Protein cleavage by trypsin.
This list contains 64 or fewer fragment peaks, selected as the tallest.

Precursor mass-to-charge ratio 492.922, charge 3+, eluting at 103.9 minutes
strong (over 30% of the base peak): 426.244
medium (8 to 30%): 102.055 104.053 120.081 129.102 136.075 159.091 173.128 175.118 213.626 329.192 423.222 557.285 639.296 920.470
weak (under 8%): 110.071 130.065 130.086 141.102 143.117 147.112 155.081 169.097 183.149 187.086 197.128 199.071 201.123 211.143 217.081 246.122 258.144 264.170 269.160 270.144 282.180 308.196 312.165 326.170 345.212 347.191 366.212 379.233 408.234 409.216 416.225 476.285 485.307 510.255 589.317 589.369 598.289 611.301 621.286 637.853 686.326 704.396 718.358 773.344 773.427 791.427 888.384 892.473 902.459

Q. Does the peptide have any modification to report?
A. The answer is no.

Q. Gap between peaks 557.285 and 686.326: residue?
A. The observed gap, 129.041, agrees with the residue mass of glutamate (E), 129.043.

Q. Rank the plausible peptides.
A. APLPPIDSEMPPGR (99%)

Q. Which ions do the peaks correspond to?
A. {"426.244": "y4", "329.192": "y3", "213.626": "y4^2", "557.285": "y5", "423.222": "int. PPID", "104.053": "immonium M", "175.118": "y1", "639.296": "int. PPIDSE", "920.470": "b9", "102.055": "immonium E", "379.233": "b4", "704.396": "b7", "308.196": "int. PLP", "409.216": "y4-NH3", "476.285": "b5", "169.097": "b2", "902.459": "b9-H2O", "408.234": "y4-H2O", "791.427": "b8", "183.149": "int. PL-CO", "211.143": "int. PL", "598.289": "y11^2", "217.081": "int. SE", "589.369": "b6", "141.102": "a2", "264.170": "b3-H2O", "888.384": "y8", "199.071": "int. SE-H2O", "510.255": "int. PPIDS", "312.165": "y3-NH3", "282.180": "b3", "892.473": "a9", "155.081": "int. PG", "686.326": "y6", "326.170": "int. PID"}

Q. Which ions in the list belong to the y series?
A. y1, y3, y4, y5, y6, y8 and y11.